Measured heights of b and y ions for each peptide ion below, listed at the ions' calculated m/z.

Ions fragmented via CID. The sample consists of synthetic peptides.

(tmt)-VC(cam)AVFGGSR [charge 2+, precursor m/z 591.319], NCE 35
175.119	7	y1
188.601	4	y4(2+)
262.151	3	y2
319.172	3	y3
329.239	40	b1
376.194	13	y4
427.203	1	y8(2+)
489.269	24	b2
523.262	21	y5
560.306	31	b3
622.331	14	y6
659.375	83	b4
693.368	24	y7
806.443	52	b5
853.398	100	y8
863.465	22	b6
920.486	21	b7
1007.518	23	b8

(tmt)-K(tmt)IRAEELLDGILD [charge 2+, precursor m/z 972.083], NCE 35
587.428	2	b1
593.371	6	b6(2+)
649.913	3	b7(2+)
706.456	7	b8(2+)
763.969	100	b9(2+)
792.480	16	b10(2+)
849.022	16	b11(2+)
856.613	1	b3
905.564	22	b12(2+)
1056.693	1	b5
1185.736	1	b6
1298.820	1	b7

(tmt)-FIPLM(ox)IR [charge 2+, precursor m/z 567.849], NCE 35
377.239	50	b1
490.323	100	b2
645.375	50	y5
700.460	50	b4
758.459	25	y6
847.495	25	b5

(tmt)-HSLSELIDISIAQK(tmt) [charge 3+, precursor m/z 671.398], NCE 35
344.731	2	y4(2+)
376.276	49	y1
392.214	2	b5(2+)
444.789	4	y6(2+)
448.756	4	b6(2+)
502.303	2	y7(2+)
504.334	58	y2
505.298	21	b7(2+)
558.845	12	y8(2+)
562.811	32	b8(2+)
567.345	4	b3
575.371	74	y3
615.387	7	y9(2+)
619.353	51	b9(2+)
654.377	92	b4
662.869	23	b10(2+)
688.456	12	y4
719.411	14	b11(2+)
754.930	100	b12(2+)
775.488	18	y5
779.966	6	y12(2+)
783.420	5	b5
818.959	67	b13(2+)
823.482	4	y13(2+)
888.572	4	y6
896.504	5	b6
1003.599	2	y7
1009.588	2	b7
1124.615	2	b8
1237.699	1	b9

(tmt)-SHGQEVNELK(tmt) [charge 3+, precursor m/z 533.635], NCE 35
320.174	13	b4(2+)
366.726	3	y4(2+)
376.276	69	y1
384.696	61	b5(2+)
416.260	3	y5(2+)
434.230	79	b6(2+)
454.261	6	b2
480.782	1	y6(2+)
489.360	59	y2
491.251	37	b7(2+)
511.283	8	b3
555.773	100	b8(2+)
612.315	45	b9(2+)
618.402	24	y3
639.341	6	b4
732.445	57	y4
768.384	8	b5
831.514	7	y5
867.452	11	b6
960.556	2	y6

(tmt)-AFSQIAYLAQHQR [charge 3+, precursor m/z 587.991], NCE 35
175.119	3	y1
220.622	2	y3(2+)
284.651	3	y4(2+)
301.207	2	b1
303.178	19	y2
320.170	9	y5(2+)
376.712	42	y6(2+)
440.236	30	y3
448.276	7	b2
458.243	24	y7(2+)
493.762	20	y8(2+)
535.308	9	b3
550.304	13	y9(2+)
568.295	52	y4
614.333	2	y10(2+)
639.332	100	y5
657.849	2	y11(2+)
663.366	94	b4
730.398	23	b11(2+)
731.383	7	y12(2+)
752.416	51	y6
776.450	26	b5
794.428	20	b12(2+)
847.488	71	b6
915.480	41	y7
986.517	18	y8
1010.551	24	b7
1099.601	1	y9
1123.635	3	b8
1194.672	3	b9
1322.731	4	b10

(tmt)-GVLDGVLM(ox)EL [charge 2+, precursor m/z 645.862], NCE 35
261.145	14	y2
386.260	8	b2
408.180	35	y3
499.344	20	b3
521.264	57	y4
614.371	18	b4
620.332	2	y5
671.393	3	b5
677.354	6	y6
770.461	100	b6
792.381	14	y7
883.545	89	b7
905.465	6	y8
1030.580	51	b8
1159.623	8	b9

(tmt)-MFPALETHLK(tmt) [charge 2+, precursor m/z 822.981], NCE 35
361.211	33	b1
376.276	26	y1
485.300	2	y6(2+)
489.360	24	y2
508.279	48	b2
520.819	1	y7(2+)
569.345	7	y8(2+)
578.805	4	b8(2+)
605.332	3	b3
626.419	18	y3
635.347	6	b9(2+)
642.879	15	y9(2+)
676.369	26	b4
727.466	34	y4
789.453	22	b5
856.509	15	y5
918.496	27	b6
969.593	11	y6
1019.543	14	b7
1040.630	7	y7
1137.683	100	y8
1156.602	20	b8
1269.686	13	b9
1284.751	24	y9

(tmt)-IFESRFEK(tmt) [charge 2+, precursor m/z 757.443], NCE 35
343.254	42	b1
376.276	86	y1
404.748	1	y4(2+)
431.753	5	b5(2+)
448.264	37	y5(2+)
490.323	26	b2
505.318	21	y2
512.785	6	y6(2+)
569.808	22	b7(2+)
586.319	20	y7(2+)
619.365	94	b3
652.387	46	y3
706.397	12	b4
808.488	10	y4
862.498	24	b5
895.520	100	y5
1009.567	8	b6
1024.562	19	y6
1138.609	74	b7
1171.631	63	y7

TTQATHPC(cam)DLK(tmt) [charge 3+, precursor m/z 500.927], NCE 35
203.103	8	b2
376.276	3	y1
402.198	2	b4
431.239	29	y5(2+)
489.360	15	y2
550.292	7	y7(2+)
563.253	1	b10(2+)
585.811	34	y8(2+)
604.387	3	y3
640.305	9	b6
649.840	100	y9(2+)
700.364	3	y10(2+)
861.470	1	y5